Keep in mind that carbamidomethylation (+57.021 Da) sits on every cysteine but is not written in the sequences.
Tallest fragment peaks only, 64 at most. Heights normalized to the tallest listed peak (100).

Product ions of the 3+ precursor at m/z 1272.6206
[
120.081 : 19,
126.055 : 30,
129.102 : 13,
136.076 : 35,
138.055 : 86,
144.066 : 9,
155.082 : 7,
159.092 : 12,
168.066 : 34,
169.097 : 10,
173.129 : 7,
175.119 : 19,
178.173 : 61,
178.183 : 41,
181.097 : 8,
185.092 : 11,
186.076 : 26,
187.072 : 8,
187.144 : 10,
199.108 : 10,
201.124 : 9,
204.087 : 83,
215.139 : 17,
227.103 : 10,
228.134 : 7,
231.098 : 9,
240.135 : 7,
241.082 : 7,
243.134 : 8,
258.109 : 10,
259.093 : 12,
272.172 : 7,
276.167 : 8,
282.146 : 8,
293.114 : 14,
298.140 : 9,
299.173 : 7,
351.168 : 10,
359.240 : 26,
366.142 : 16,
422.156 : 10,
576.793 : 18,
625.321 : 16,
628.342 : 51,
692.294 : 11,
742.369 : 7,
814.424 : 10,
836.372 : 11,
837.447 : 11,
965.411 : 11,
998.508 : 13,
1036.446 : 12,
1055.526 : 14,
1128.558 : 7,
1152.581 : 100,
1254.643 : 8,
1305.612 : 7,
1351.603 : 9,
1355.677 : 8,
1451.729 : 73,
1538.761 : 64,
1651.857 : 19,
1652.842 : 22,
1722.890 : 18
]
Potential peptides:
1. TLYEEAEEASDISQQ[Deamidated]VANLAISPTTPGPSWPGDALR selected as M+1 (45%)
2. TLYEEAEEASDISQ[Deamidated]QVANLAISPTTPGPSWPGDALR selected as M+1 (45%)
Protein: Neurochondrin (Ncdn, Q9Z0E0) | Location: 427-462 | Precursor neutral mass: 3814.840 Da (M+1 peak)
Labelled peaks for the first candidate:
136.076: immonium Y
155.082: internal PG
159.092: immonium W
173.129: internal IS-CO
175.119: y1+
181.097: internal PT-H2O
185.092: internal SP
187.072: internal DA
187.144: a2+
199.108: internal PT
201.124: internal IS
215.139: b2+
228.134: internal NL
231.098: internal EE-CO
241.082: internal EE-H2O
258.109: internal QQ[Deamidated]
259.093: internal EE
293.114: internal YE
299.173: internal ANL
359.240: y3+
422.156: internal YEE
576.793: y11++
628.342: y6+
814.424: y7+
836.372: b7+
965.411: b8+
998.508: y9+
1036.446: b9+
1055.526: y10+
1152.581: y11+
1351.603: b12+
1451.729: y14+
1538.761: y15+
1651.857: y16+
1722.890: y17+

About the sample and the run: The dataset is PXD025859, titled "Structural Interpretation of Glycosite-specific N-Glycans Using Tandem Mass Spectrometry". Recorded for this sample: organism: Mus musculus; material: brain; treatment: sialidase. Proteolytic enzyme: trypsin. Mass spectrometer Orbitrap Fusion Lumos, fragmentation HCD.